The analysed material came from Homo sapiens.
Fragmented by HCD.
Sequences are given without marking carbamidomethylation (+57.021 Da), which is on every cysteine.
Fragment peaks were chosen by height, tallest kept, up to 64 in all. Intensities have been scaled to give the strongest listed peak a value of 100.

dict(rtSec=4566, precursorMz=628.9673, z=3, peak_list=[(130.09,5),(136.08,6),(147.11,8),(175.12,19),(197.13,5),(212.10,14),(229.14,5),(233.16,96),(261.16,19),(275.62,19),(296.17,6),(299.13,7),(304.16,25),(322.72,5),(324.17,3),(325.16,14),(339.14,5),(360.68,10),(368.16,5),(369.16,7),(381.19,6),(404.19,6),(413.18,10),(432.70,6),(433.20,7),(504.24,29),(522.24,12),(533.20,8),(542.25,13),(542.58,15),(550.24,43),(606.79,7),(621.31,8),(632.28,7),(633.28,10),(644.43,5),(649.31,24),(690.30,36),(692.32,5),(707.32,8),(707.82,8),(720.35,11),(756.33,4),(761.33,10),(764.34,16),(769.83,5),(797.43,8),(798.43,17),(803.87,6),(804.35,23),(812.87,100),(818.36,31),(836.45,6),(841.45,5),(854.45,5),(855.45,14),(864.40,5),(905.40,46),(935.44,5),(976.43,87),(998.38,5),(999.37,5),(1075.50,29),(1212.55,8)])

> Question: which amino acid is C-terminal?
R = arginine.

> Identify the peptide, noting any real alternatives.
FLPNSNHVASGAGEAEER - 0.99

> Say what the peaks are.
[(175.12, "y(1)"), (212.10, "PN internal"), (233.16, "a(2)"), (261.16, "b(2)"), (299.13, "PNS internal"), (304.16, "y(2)"), (339.14, "SNH internal"), (413.18, "PNSN internal"), (433.20, "y(3)"), (504.24, "y(4)"), (542.25, "y(16)³⁺"), (542.58, "y(16)³⁺ isotope"), (550.24, "PNSNH internal"), (606.79, "y(12)²⁺"), (633.28, "y(5)"), (649.31, "PNSNHV internal"), (690.30, "y(6)"), (707.32, "y(14)²⁺"), (707.82, "y(14)²⁺ isotope"), (761.33, "y(7)"), (764.34, "y(15)²⁺"), (803.87, "y(16)-H2O²⁺"), (804.35, "y(16)-NH3²⁺"), (812.87, "y(16)²⁺"), (818.36, "y(8)"), (905.40, "y(9)"), (976.43, "y(10)"), (1075.50, "y(11)"), (1212.55, "y(12)")]